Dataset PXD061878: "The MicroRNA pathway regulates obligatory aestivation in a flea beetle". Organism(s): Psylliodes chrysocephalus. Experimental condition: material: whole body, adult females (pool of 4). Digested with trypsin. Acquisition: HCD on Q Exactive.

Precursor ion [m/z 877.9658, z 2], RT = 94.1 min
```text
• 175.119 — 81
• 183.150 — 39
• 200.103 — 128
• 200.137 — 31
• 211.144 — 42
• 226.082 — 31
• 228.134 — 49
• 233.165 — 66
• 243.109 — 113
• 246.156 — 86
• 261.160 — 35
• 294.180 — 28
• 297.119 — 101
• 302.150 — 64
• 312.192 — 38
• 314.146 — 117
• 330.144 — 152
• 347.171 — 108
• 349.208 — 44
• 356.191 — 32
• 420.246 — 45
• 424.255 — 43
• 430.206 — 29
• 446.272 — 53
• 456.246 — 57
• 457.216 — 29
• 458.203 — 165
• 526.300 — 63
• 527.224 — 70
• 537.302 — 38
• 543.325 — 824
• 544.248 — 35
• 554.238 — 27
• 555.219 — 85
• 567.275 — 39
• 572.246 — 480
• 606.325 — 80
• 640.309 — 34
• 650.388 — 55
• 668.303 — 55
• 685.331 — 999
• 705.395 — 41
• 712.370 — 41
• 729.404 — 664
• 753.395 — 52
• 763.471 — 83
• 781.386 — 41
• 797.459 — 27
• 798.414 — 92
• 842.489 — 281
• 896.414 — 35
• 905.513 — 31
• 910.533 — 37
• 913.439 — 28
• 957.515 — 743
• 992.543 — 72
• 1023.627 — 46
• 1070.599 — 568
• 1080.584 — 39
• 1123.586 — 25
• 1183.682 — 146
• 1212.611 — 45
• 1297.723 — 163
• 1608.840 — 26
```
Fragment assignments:
ion	m/z
b6	685.331
y5	543.325
y8	957.515
y6	729.404
y9	1070.599
b5	572.246
y7	842.489
b4	458.203
y11	1297.723
b3	330.144
y10	1183.682
internal-AQ	200.103
internal-AQN	314.146
internal-QN	243.109
internal-FAQ	347.171
b7	798.414
y2	246.156
b5-NH3	555.219
y1	175.119
a3	302.150
y5-NH3	526.300
internal-NLID	456.246
b6-NH3	668.303
y4	446.272
internal-NL	228.134
b10	1212.611
b7-NH3	781.386
b8-NH3	896.414
a5	544.248
internal-QNL	356.191
internal-NL-CO	200.137
a4	430.206
b8	913.439
b5-H2O	554.238
Peptide call: (pyro)-QFAQNLIDIWPSLAR
Assignment confidence: near certain, 99%
Bonds covered: 11 of 14 | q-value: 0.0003 | Species: Psylliodes chrysocephalus | Order not fixed by the main ion series: Q1-A3, S12-L13